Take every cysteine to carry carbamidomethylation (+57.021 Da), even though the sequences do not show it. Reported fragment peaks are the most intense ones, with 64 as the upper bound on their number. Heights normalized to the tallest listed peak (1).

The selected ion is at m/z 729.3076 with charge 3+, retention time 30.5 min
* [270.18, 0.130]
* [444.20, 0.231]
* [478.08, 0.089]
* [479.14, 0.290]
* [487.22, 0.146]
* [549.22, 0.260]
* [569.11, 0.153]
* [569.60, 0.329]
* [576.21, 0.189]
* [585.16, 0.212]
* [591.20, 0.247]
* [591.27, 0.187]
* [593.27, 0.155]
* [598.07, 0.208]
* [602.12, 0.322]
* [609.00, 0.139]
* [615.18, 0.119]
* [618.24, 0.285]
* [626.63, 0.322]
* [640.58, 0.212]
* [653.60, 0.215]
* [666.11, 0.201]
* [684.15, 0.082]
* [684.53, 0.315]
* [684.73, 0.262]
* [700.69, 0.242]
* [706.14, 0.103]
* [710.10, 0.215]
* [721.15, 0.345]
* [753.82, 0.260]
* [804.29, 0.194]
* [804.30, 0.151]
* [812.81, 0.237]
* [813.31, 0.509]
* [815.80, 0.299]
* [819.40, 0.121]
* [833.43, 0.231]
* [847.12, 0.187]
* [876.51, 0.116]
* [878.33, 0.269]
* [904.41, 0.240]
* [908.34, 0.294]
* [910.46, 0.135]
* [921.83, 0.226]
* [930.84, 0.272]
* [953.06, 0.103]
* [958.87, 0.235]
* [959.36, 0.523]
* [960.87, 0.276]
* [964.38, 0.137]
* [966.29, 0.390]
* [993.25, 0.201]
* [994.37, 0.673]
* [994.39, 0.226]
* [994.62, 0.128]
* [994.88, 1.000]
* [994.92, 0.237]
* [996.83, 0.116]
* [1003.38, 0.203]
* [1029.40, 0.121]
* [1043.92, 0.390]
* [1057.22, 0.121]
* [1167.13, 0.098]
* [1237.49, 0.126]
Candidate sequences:
1. VVAYEGQSWHDYCFHCK (80%)
Observed mass: 2184.901 Da
Assignments: y3 444.20, y4 591.27, y7 1029.40, y12^2+ 812.81, y14^2+ 958.87, y15^2+ 994.39, y16^2+ 1043.92, b3 270.18, y12-17^2+ 804.30, y14^2+ isotope 959.36

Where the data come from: Experimental condition: organism: Macaca fascicularis; material: sperm. Cleaved with trypsin. Recorded on timsTOF Pro.